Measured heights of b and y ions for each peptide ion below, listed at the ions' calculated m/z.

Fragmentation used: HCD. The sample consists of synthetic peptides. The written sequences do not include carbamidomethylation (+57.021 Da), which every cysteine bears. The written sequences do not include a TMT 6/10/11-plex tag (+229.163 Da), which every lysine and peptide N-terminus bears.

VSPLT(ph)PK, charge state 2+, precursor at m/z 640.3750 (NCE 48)
329.239 58 b1
376.276 46 y1
416.271 46 b2
473.328 100 y2
513.323 4 b3
626.407 9 b4

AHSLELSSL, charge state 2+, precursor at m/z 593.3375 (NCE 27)
110.071 2 imm H
132.102 6 y1
219.134 17 y2
306.166 11 y3
319.695 5 b4(2+)
384.216 100 b5(2+)
419.250 7 y4
438.266 5 b2
440.758 81 b6(2+)
484.274 49 b7(2+)
527.790 23 b8(2+)
638.382 12 b4
767.425 28 b5
880.509 27 b6
967.541 11 b7

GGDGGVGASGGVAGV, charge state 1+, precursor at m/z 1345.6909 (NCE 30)
287.192 6 b1
344.213 4 b2
459.240 100 b3
516.262 9 b4
546.288 2 y7
573.283 21 b5
672.351 45 b6
674.347 2 y9
729.373 31 b7
773.415 1 y10
800.410 47 b8
887.442 34 b9
944.464 16 b10
1001.485 40 b11
1002.485 2 y13
1100.553 54 b12
1171.590 38 b13
1228.612 16 b14

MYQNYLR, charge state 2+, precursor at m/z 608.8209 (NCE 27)
175.119 100 y1
288.203 5 y2
361.211 32 b1
524.274 15 b2
565.309 7 y4
652.333 15 b3
693.368 9 y5
766.376 40 b4
856.431 28 y6
929.439 41 b5
1042.523 33 b6

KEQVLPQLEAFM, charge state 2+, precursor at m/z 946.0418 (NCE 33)
150.058 3 y1
297.127 11 y2
368.164 1 y3
577.371 8 b6(2+)
587.428 5 b1
610.291 1 y5
641.400 78 b7(2+)
697.942 45 b8(2+)
716.471 6 b2
762.464 100 b9(2+)
797.982 66 b10(2+)
835.402 10 y7
844.529 9 b3
871.516 8 b11(2+)
943.598 26 b4
948.486 1 y8
1056.682 58 b5
1281.793 5 b7
1394.877 2 b8
1523.920 2 b9
1594.957 1 b10

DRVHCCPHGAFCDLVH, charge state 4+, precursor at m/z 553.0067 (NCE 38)
156.077 100 y1
251.153 1 b2(2+)
255.145 8 y2
345.197 3 b1
353.167 2 b6(3+)
368.229 2 y3
369.216 5 b4(2+)
431.200 18 y7(2+)
449.232 6 b5(2+)
450.212 34 b9(3+)
473.891 28 b10(3+)
483.256 2 y4
501.298 2 b2
522.913 5 b11(3+)
529.247 30 b6(2+)
576.257 3 b12(3+)
577.773 3 b7(2+)
614.599 32 b13(3+)
643.287 4 y5
646.303 13 b8(2+)
674.814 13 b9(2+)
710.332 10 b10(2+)
737.426 1 b4
783.866 5 b11(2+)
790.355 2 y6
918.414 1 y8
921.395 12 b13(2+)

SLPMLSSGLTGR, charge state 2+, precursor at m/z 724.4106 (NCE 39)
175.119 18 y1
232.140 6 y2
317.202 100 b1
333.188 5 y3
430.286 68 b2
446.272 2 y4
503.294 5 y5
509.771 1 y10(2+)
527.339 3 b3
590.326 7 y6
658.380 28 b4
677.358 13 y7
771.464 14 b5
790.442 10 y8
858.496 7 b6
921.482 7 y9
945.528 4 b7
1002.549 16 b8
1018.535 90 y10
1115.633 4 b9
1131.619 13 y11
1216.681 2 b10
1273.702 5 b11

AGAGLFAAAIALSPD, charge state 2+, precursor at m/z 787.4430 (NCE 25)
231.098 100 y2
318.130 32 y3
502.251 3 y5
599.371 1 b5
615.335 1 y6
746.440 3 b6
817.477 6 b7
888.514 9 b8
959.551 24 b9
1072.635 18 b10
1143.672 18 b11
1256.756 19 b12
1343.788 33 b13

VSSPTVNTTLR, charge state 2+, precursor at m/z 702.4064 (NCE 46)
175.119 100 y1
288.203 18 y2
329.239 54 b1
389.251 10 y3
416.271 41 b2
490.298 8 y4
503.303 61 b3
604.341 6 y5
701.403 44 b5
703.410 5 y6
800.472 11 b6
804.457 3 y7
901.510 9 y8
914.514 7 b7
988.542 4 y9
1075.574 8 y10

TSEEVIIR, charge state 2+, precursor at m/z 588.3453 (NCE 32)
175.119 61 y1
288.203 6 y2
331.218 11 b1
401.287 3 y3
418.250 4 b2
500.355 27 y4
547.292 14 b3
629.398 18 y5
676.335 60 b4
758.441 8 y6
775.404 100 b5
845.473 29 y7
888.488 88 b6
1001.572 41 b7

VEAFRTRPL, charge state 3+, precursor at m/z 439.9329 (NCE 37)
229.155 48 y2
329.239 48 b1
385.256 10 y3
395.240 2 y6(2+)
416.748 17 b5(2+)
430.759 38 y7(2+)
458.281 100 b2
467.271 7 b6(2+)
486.303 43 y4
495.280 17 y8(2+)
529.318 71 b3
545.322 12 b7(2+)
676.387 12 b4